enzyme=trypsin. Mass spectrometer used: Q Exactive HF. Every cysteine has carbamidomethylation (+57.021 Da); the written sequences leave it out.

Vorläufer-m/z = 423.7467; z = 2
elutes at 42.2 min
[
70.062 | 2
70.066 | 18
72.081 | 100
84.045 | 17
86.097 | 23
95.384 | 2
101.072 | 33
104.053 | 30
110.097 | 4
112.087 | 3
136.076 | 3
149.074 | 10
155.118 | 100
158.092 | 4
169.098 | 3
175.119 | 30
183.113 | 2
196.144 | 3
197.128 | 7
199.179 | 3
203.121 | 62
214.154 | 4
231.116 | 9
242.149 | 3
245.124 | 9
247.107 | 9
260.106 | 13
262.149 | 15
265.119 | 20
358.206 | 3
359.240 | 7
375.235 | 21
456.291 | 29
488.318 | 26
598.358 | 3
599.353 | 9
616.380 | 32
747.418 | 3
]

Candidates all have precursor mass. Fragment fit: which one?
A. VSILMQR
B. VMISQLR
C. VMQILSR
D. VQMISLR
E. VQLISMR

Select C (VMQILSR).

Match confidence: confident, 99%
Assigned peaks: 72.081 (imm V), 84.045 (imm Q-NH3), 86.097 (imm L/I), 101.072 (imm Q), 104.053 (imm M), 112.087 (imm R-NH3), 158.092 (y_1-NH3), 175.119 (y_1), 203.121 (a_2), 214.154 (internal QI-CO), 231.116 (b_2), 242.149 (internal QI), 245.124 (y_2-NH3), 260.106 (internal MQ), 262.149 (y_2), 358.206 (y_3-NH3), 375.235 (y_3), 488.318 (y_4), 599.353 (y_5-NH3), 616.380 (y_5), 747.418 (y_6)